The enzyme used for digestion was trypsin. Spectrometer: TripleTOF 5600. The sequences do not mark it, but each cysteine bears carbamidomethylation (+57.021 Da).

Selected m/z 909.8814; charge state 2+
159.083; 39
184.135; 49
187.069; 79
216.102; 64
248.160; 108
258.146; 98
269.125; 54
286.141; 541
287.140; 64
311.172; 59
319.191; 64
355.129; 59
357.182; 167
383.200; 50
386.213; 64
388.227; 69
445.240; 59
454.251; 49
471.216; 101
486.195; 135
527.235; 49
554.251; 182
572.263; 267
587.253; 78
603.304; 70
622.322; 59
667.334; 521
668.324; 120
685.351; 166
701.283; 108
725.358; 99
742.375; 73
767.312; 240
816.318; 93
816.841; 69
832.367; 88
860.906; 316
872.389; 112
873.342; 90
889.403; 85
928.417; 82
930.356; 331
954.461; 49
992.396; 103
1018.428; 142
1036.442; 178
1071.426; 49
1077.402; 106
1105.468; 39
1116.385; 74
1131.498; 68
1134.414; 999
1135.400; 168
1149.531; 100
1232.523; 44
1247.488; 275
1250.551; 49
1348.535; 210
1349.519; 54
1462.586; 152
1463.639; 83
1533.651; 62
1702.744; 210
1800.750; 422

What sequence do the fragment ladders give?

The 2+ precursor at m/z 909.8814 corresponds to a neutral mass of 1817.748 Da.

y ions, from the C-terminus, starting at water plus a proton (19.018):
y2 248.160: +229.142 = a gap that fits K + T (order open)
y3 319.191: +71.031 = A
y4 486.195: +167.004 = S(+79.97)
y5 587.253: +101.058 = T
y6 701.283: +114.030 = N
y7 816.318: +115.035 = D
y8 873.342: +57.024 = G
y9 930.356: +57.014 = G
y10 1077.402: +147.046 = M(+15.99)
y11 1134.414: +57.012 = G
y12 1247.488: +113.074 = L/I
y13 1348.535: +101.047 = T
y14 1462.586: +114.051 = N
From the final y ion to the full peptide (MH+): 356.17 = residues left unassigned

We read the b series from the N-terminus, starting from a proton (1.007):
b? 187.069: +186.062 = a gap that fits W, or A + D, or E + G (order open)
b? 286.141: +99.072 = V
b? 357.182: +71.041 = A
b? 471.216: +114.034 = N
b? 572.263: +101.047 = T
b? 685.351: +113.088 = L/I
b? 742.375: +57.024 = G
b? 889.403: +147.028 = M(+15.99)
b? 1232.523: +343.120 = residues left unassigned

Combined: [186.062]VANTLGM(+15.99)GGDNTS(+79.97)A[229.142]. These steps give only the mass of each gap. L is written for L/I.

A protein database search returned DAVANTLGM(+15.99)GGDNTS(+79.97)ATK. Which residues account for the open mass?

The gap of 186.062 is DA, calculated 186.064.
The gap of 229.142 is TK, calculated 229.143.
Peptide mass: 1817.750 Da (calculated).

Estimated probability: 90%
Also possible: DAVANTLGM(+15.99)GGDNTSAT(+79.97)K, 5%
Marked peaks, assuming the first:
248.160  y2
319.191  y3
486.195  y4
587.253  y5
701.283  y6
816.318  y7
873.342  y8
930.356  y9
1077.402  y10
1134.414  y11
1247.488  y12
1348.535  y13
1462.586  y14
1533.651  y15
767.312  y15(2+)
816.841  y16(2+)
187.069  b2
286.141  b3
357.182  b4
471.216  b5
572.263  b6
685.351  b7
742.375  b8
889.403  b9
1232.523  b13
388.227  y4-H3PO4
603.304  y6-H3PO4
832.367  y9-H3PO4
1036.442  y11-H3PO4
1116.385  y11-H2O
1149.531  y12-H3PO4
1250.551  y13-H3PO4
554.251  b6-H2O
667.334  b7-H2O
668.324  b7-NH3
725.358  b8-NH3
872.389  b9-NH3
928.417  b10-H2O
258.146  a3
860.906  prec-H3PO4(2+)